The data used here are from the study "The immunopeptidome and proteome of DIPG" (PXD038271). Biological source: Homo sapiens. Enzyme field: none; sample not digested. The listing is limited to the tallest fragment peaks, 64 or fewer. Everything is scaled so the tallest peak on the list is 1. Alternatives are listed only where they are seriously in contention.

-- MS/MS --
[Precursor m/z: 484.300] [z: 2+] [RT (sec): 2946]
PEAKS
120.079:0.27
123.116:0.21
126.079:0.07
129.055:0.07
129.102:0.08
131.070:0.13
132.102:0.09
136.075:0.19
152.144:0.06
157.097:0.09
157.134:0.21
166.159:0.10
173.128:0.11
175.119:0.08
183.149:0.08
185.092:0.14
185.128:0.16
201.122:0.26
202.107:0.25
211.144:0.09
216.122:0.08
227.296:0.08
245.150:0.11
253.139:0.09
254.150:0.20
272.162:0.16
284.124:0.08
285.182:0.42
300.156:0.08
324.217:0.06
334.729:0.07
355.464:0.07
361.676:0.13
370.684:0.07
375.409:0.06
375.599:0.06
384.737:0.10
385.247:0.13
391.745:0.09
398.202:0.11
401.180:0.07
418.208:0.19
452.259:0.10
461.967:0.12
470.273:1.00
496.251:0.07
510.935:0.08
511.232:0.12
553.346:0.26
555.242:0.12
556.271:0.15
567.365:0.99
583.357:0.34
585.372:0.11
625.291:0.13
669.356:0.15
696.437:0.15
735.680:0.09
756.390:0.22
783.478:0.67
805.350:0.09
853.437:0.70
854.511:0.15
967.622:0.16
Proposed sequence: IASLIPTPR
Probability: 99%
Calculated monoisotopic mass: 966.5862 Da | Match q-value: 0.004 | Residues whose order the peaks leave open: P6-T7
Assigned peaks: y4 at 470.273, y7 at 783.478, y5 at 583.357, a2 at 157.134, b3-H2O at 254.150, b2 at 185.128, b3 at 272.162, y8 at 854.511, b7 at 696.437, b4 at 385.247, y4-H2O at 452.259, y1 at 175.119